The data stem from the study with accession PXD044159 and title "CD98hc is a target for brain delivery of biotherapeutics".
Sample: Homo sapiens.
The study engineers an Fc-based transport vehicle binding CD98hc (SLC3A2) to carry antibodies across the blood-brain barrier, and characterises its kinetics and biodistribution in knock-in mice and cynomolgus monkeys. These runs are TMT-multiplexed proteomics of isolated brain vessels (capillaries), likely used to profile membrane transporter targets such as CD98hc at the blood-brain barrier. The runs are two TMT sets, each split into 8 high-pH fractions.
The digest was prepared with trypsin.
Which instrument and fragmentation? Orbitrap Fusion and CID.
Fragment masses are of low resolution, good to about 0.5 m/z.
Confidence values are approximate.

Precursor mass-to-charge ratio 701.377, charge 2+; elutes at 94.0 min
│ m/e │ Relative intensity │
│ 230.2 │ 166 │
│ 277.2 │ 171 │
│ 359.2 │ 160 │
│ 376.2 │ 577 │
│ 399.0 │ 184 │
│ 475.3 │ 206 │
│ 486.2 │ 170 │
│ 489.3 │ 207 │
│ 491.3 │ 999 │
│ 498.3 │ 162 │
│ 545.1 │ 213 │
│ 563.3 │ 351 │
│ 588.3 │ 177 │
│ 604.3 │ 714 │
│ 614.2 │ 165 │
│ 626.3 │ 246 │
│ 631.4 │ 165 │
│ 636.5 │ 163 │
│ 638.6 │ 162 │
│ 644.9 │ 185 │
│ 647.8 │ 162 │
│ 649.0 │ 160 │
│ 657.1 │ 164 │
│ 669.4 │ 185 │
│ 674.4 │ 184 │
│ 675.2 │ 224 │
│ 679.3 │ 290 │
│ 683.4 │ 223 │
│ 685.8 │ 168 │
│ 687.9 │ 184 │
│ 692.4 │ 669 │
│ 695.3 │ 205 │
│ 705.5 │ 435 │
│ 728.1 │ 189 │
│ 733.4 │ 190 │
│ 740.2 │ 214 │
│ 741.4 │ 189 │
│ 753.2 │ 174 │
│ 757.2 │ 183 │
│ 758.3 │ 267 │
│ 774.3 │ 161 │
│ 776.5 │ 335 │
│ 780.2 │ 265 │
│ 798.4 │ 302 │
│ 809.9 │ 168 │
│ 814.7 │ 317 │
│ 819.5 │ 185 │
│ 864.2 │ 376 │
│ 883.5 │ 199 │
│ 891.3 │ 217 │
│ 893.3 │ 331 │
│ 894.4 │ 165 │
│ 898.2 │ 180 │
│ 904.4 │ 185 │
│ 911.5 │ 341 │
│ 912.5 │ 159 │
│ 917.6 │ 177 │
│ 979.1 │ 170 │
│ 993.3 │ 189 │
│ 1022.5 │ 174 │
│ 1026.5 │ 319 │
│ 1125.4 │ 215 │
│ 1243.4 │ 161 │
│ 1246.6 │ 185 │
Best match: LYFSDATLDK[TMT6plex]
Estimated confidence: 99%
Also possible: none close
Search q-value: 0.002
Taxon: Homo sapiens
Measured neutral mass: 1400.739 Da
Residues whose order the peaks leave open: F3-S4
Fragment ions: 376.2: y1 +K[TMT6plex] | 491.3: y2 +D | 604.3: y3 +L | 705.5: y4 +T | 776.5: y5 +A | 891.3: y6 +D | 563.3: y8++ +FS | 644.9: y9++ +Y | 277.2: b2 +LY | 626.3: b5 +FSD | 798.4: b7 +AT | 911.5: b8 +L | 1026.5: b9 +D | 359.2: y1-NH3 | 679.3: b6-H2O | 883.5: a8 | 692.4: p-H2O++ | 912.5: b8 isotope